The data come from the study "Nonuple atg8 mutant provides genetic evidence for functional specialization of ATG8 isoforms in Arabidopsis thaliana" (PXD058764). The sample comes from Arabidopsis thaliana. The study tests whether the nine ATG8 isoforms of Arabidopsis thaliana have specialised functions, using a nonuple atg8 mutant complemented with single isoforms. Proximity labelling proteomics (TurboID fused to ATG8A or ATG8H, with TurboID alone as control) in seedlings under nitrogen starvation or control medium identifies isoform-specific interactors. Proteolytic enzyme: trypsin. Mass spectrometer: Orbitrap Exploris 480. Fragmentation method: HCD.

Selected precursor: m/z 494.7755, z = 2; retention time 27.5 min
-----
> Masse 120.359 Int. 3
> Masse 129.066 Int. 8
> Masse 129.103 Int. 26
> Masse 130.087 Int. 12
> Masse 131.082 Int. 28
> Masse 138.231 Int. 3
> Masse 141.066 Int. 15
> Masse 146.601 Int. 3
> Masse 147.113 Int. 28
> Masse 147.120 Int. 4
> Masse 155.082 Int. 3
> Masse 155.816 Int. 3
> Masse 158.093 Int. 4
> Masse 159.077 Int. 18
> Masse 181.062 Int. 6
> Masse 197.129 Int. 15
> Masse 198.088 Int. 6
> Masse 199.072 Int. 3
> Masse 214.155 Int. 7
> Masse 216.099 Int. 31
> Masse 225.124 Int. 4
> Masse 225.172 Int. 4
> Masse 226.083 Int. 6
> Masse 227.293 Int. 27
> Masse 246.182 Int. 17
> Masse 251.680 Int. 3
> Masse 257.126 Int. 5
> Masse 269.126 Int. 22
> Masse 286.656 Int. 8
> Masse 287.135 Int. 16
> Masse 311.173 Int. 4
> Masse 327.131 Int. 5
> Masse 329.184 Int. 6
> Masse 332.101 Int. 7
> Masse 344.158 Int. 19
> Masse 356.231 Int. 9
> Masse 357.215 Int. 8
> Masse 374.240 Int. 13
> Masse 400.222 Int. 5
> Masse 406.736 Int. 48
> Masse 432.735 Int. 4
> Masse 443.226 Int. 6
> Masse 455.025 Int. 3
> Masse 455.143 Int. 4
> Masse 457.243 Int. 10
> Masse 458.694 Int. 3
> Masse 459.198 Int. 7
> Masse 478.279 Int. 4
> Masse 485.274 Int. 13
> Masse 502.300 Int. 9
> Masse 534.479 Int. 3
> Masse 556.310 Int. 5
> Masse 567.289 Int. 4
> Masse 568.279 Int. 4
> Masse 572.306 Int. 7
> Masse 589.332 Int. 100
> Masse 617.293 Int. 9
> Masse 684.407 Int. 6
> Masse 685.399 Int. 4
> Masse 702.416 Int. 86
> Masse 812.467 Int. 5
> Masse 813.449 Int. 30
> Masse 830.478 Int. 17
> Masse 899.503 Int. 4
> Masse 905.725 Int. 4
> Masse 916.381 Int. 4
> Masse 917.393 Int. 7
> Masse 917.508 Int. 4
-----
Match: ASQLSQQVK (very strong)
PTMs: none
Labelled peaks: {"147.113": "y1 +K", "246.182": "y2 +V", "374.240": "y3 +Q", "502.300": "y4 +Q", "589.332": "y5 +S", "702.416": "y6 +L", "830.478": "y7 +Q", "917.508": "y8 +S", "159.077": "b2 +AS", "287.135": "b3 +Q", "400.222": "b4 +L", "129.103": "y1-H2O", "130.087": "y1-NH3", "356.231": "y3-H2O", "357.215": "y3-NH3", "485.274": "y4-NH3", "572.306": "y5-NH3", "286.656": "y5-NH3^2", "684.407": "y6-H2O", "812.467": "y7-H2O", "813.449": "y7-NH3", "406.736": "y7-H2O^2", "899.503": "y8-H2O", "141.066": "b2-H2O", "269.126": "b3-H2O", "131.082": "a2", "198.088": "internal SQ-H2O", "216.099": "internal SQ", "257.126": "internal QQ", "311.173": "internal SQL-H2O", "329.184": "internal SQL", "344.158": "internal SQQ", "443.226": "internal SQQV", "457.243": "internal QLSQ"}